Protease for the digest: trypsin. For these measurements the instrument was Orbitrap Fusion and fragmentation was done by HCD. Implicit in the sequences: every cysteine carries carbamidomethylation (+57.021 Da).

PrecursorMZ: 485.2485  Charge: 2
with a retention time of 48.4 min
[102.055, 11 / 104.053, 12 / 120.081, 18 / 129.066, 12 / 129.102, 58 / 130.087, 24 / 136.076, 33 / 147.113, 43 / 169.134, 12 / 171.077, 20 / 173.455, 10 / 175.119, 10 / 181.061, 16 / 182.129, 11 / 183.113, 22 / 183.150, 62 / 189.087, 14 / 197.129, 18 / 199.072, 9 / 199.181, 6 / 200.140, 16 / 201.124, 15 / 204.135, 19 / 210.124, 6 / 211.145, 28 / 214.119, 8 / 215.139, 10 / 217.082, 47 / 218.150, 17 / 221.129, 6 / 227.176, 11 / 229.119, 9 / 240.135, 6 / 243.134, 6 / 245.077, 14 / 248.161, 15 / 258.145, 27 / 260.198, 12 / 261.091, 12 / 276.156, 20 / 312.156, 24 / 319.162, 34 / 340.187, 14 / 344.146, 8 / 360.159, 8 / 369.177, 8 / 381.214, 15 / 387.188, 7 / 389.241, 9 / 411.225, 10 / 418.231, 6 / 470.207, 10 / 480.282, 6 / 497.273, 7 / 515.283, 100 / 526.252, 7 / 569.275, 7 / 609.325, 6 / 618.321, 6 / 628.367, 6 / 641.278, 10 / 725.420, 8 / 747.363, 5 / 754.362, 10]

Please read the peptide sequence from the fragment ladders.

At charge 2+, a precursor m/z of 485.2485 gives a neutral mass of 968.482 Da.

y ladder as read from the C-terminus, with water plus a proton (19.018) as the base:
y1 147.113: +128.095 = K
y2 204.135: +57.022 = G
y3 319.162: +115.027 = D
y4 418.231: +99.069 = V
y5 515.283: +97.052 = P
y6 628.367: +113.084 = L/I
y7 725.420: +97.053 = P
From the final y ion to the whole peptide (MH+): 244.07 = a gap (could be D + E, or M(+15.99) + P, in either order)

Partial sequence: <gap 244.07>PLPVDGK. Leu and Ile weigh the same, so both are written L.

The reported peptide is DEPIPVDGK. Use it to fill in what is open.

The gap of 244.07 is DE, calculated 244.070.
Its calculated mass is 968.481 Da, and the precursor gives 968.482.

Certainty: 99%
Interpreted peaks: 515.283 y5, 129.102 y1-H2O, 217.082 a2, 147.113 y1, 319.162 y3, 258.145 y5 2+, 130.087 y1-NH3, 312.156 int. PVD, 204.135 y2, 340.187 int. EPI, 245.077 b2, 102.055 Imm-E, 369.177 int. PVDG, 725.420 y7, 497.273 y5-H2O, 628.367 y6, 418.231 y4